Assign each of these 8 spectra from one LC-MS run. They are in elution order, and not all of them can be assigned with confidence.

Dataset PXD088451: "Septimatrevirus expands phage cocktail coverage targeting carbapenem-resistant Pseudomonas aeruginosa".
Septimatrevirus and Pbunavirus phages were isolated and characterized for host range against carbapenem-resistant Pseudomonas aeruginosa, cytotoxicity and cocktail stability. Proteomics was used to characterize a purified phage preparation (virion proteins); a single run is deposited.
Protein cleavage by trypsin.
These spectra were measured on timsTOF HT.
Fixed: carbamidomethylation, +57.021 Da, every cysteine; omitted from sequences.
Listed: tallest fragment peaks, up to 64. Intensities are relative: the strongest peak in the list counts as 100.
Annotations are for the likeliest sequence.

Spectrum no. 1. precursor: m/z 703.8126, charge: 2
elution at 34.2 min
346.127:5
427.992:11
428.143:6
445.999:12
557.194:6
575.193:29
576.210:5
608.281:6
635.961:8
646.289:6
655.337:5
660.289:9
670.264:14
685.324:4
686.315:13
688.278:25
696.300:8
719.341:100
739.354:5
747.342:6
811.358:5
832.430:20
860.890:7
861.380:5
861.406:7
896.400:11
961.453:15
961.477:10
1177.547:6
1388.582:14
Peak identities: 719.341: y6 | 832.430: y7 +L | 961.477: y8 +E | 1177.547: y10 +SE | 646.289: y11^2+ +N | 575.193: b5 | 688.278: b6 +L | 428.143: b4-18 | 557.194: b5-18 | 670.264: b6-18 | 660.289: a6 | 346.127: SEE internal
Likeliest peptide: DNSEELPEM(+15.99)AQK
Match confidence: good
Mods: oxidation on M9; Protein match: Virion protein (A0A6M4B745); Precursor neutral mass: 1405.611 Da; Residues the ladder does not order: S3-E4, P7-K12

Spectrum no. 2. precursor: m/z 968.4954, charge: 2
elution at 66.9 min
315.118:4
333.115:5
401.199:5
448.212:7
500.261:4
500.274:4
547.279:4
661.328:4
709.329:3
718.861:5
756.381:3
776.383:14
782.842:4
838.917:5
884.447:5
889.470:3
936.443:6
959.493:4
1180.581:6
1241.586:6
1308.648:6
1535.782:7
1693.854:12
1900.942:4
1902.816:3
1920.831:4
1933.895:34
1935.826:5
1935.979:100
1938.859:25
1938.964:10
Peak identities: 448.212: y4 | 547.279: y5 +V | 776.383: y7 +TQ | 889.470: y8 +I | 1180.581: y10 +QY | 1308.648: y11 +Q | 718.861: y12^2+ +Q | 1535.782: y13 +V | 1693.854: y15 +SA | 401.199: b4 | 500.274: b5 +V | 756.381: b7 +QQ | 884.447: b8 +Q | 838.917: y15-17^2+ | 959.493: precursor-18^2+ | 1935.979: precursor
Likeliest peptide: EISAVQQQYITQVTGDR
Match confidence: firm
Mods: none; Protein match: Uncharacterized protein (A0A6M4B9K2); Precursor neutral mass: 1934.976 Da; Residues the ladder does not order: E1-I2, S3-A4, T11-Q12, T14-R17

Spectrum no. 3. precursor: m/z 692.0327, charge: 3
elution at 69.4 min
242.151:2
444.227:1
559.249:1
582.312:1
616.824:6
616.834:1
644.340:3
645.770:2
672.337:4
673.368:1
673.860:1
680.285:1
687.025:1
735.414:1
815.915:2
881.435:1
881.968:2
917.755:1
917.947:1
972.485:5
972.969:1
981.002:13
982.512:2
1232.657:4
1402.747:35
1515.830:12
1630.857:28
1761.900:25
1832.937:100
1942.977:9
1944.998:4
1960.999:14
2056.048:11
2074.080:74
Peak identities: 1232.657: y10 | 616.824: y10^2+ | 673.368: y11^2+ +I | 1402.747: y12 +G | 1515.830: y13 +I | 1630.857: y14 +D | 1761.900: y15 +M | 1832.937: y16 +A | 1960.999: y17 +Q | 981.002: y17^2+ | 242.151: b2 +IQ | 444.227: b4 +AM | 559.249: b5 +D | 672.337: b6 +I | 1942.977: y17-18 | 972.485: y17-17^2+ | 2074.080: precursor
Likeliest peptide: IQAMDIGIAPARLEEYQR
Match confidence: good
Mods: none; Protein match: Internal (Core) protein (A0A6M4B765); Precursor neutral mass: 2073.076 Da; Residues the ladder does not order: A9-R18

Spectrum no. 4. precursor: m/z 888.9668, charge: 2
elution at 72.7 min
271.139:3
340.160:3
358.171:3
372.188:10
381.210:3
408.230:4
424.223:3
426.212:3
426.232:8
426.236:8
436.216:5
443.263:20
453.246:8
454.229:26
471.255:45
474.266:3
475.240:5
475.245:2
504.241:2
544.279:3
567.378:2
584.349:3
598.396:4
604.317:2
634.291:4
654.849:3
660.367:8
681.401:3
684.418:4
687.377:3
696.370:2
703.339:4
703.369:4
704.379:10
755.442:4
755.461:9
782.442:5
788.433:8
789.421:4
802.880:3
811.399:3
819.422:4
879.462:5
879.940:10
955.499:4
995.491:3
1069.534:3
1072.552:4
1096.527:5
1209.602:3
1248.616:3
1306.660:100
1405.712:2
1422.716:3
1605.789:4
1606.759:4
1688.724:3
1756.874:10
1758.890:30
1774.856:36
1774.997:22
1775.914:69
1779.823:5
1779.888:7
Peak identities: 474.266: y4 | 660.367: y6 +SV | 995.491: y9 +DGY | 1096.527: y10 +T | 1209.602: y11 +L | 1306.660: y12 +P | 703.369: y13^2+ +V | 372.188: b4 | 471.255: b5 +V | 681.401: b7 +PL | 782.442: b8 +T | 453.246: b5-18 | 454.229: b5-17 | 879.462: b9-18 | 443.263: a5
Likeliest peptide: GSLNVPLTDGYSVAIDR
Match confidence: good
Mods: none; Precursor neutral mass: 1775.919 Da; Residues the ladder does not order: G1-N4, D9-Y11, S12-V13, A14-R17

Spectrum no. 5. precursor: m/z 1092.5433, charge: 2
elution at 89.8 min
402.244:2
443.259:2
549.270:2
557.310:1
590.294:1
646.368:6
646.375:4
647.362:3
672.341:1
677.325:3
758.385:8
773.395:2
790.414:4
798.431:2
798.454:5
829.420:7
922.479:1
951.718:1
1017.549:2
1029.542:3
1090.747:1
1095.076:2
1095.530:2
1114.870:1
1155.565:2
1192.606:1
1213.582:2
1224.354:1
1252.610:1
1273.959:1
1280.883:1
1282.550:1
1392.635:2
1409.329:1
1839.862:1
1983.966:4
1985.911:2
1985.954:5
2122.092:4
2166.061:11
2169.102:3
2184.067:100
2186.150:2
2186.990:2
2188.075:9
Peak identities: 402.244: y3 +LNR | 646.368: y5 +PF | 1983.966: y18 | 549.270: b6 | 677.325: b7 +Q | 790.414: b8 +I | 1017.549: b10 +LN | 773.395: b8-17
Likeliest peptide: SIGAGYQILNGDSDFPFLNR
Match confidence: good
Mods: none; Precursor neutral mass: 2183.072 Da; Residues the ladder does not order: S1-I2, G3-Y6, L9-N10, G11-F15, P16-F17, L18-R20

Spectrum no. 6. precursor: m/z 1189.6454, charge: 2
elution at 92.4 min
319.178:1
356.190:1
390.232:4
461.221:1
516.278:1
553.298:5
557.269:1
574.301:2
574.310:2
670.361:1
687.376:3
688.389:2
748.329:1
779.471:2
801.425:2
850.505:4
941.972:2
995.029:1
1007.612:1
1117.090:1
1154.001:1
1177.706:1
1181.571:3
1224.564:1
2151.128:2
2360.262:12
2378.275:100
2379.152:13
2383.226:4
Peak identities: 390.232: y4 | 553.298: y5 +Y | 779.471: y7 +LL | 850.505: y8 +A | 2151.128: y22 | 356.190: b3 +LNQ | 574.301: b5 +AF | 687.376: b6 +L | 801.425: b8 +GG | 557.269: b5-17 | 670.361: b6-17 | 2378.275: precursor
Likeliest peptide: LNQAFLGGTADNGLGVALLYSGVK
Match confidence: good
Mods: none; Precursor neutral mass: 2377.276 Da; Residues the ladder does not order: L1-N2, A4-F5, T9-V16, S21-K24

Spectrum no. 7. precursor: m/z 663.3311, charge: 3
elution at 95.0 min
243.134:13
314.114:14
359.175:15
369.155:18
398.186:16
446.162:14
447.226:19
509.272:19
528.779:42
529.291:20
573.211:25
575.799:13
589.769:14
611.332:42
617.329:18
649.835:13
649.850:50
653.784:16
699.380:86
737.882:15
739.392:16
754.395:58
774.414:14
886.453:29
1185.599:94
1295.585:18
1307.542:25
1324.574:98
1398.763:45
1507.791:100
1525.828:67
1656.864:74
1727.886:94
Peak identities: 611.332: y5 | 739.392: y6 +Q | 886.453: y7 +F | 528.779: y9^2+ +GL | 1185.599: y10 +E | 649.850: y11^2+ +L | 699.380: y12^2+ +V | 1525.828: y13 +Q | 1656.864: y14 +M | 1727.886: y15 +A | 1507.791: y13-18 | 754.395: y13-18^2+ | 314.114: b3-18 | 573.211: b5-18 | 243.134: LE internal | 359.175: MQV internal | 447.226: EGLF internal
Likeliest peptide: EMAMQVLEGLFQHEAVR
Match confidence: firm
Mods: none; Precursor neutral mass: 1986.971 Da; Residues the ladder does not order: E1-M2, G9-L10, H13-R17

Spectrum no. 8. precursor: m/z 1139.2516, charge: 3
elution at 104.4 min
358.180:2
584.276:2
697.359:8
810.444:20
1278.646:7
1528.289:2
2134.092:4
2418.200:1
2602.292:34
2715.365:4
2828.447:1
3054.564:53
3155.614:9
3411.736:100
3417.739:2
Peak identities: 1278.646: y12 | 2418.200: y23 | 2602.292: y25 +PS | 2715.365: y26 +I | 2828.447: y27 +L | 3054.564: y29 +PE | 3155.614: y30 +T
Likeliest peptide: M(+15.99)ITPELIPSPFAAQGDKDPIPQTSSTGFANLR
Match confidence: tentative
Precursor neutral mass: 3414.733 Da